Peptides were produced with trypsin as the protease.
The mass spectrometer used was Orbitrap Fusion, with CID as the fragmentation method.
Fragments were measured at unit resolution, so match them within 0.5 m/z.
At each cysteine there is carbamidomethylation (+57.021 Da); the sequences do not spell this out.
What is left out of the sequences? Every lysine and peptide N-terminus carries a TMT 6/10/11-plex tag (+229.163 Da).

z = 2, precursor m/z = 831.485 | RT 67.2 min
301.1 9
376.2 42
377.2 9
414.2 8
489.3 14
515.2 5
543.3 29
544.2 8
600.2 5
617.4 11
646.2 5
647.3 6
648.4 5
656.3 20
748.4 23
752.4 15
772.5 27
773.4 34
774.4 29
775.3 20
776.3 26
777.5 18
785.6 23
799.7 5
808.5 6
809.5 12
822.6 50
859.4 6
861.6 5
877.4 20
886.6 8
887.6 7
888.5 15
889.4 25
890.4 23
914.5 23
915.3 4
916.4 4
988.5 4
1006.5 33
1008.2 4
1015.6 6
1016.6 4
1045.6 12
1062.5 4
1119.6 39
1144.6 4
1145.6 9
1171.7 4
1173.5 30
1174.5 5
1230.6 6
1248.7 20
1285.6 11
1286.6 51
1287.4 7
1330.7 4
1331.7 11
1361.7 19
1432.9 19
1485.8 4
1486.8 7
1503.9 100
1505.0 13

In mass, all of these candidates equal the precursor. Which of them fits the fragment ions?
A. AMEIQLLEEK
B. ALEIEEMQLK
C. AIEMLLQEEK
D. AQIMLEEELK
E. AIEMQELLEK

ALEIEEMQLK (B). Matched ions (b and y): 7 for A, 18 for B, 9 for C, 8 for D and 9 for E.

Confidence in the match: confident, 99%
Ion assignments:
  301.1 b1+
  376.2 y1+
  377.2 y1+ 13C
  414.2 b2+
  489.3 y2+
  515.2 a3+
  543.3 b3+
  544.2 b3+ 13C
  617.4 y3+
  656.3 b4+
  748.4 y4+
  785.6 b5+
  822.6 precursor-H2O++
  859.4 y5-H2O+
  877.4 y5+
  914.5 b6+
  988.5 y6-H2O+
  1006.5 y6+
  1045.6 b7+
  1119.6 y7+
  1145.6 a8+
  1173.5 b8+
  1174.5 b8+ 13C
  1230.6 y8-H2O+
  1248.7 y8+
  1286.6 b9+
  1287.4 b9+ 13C
  1361.7 y9+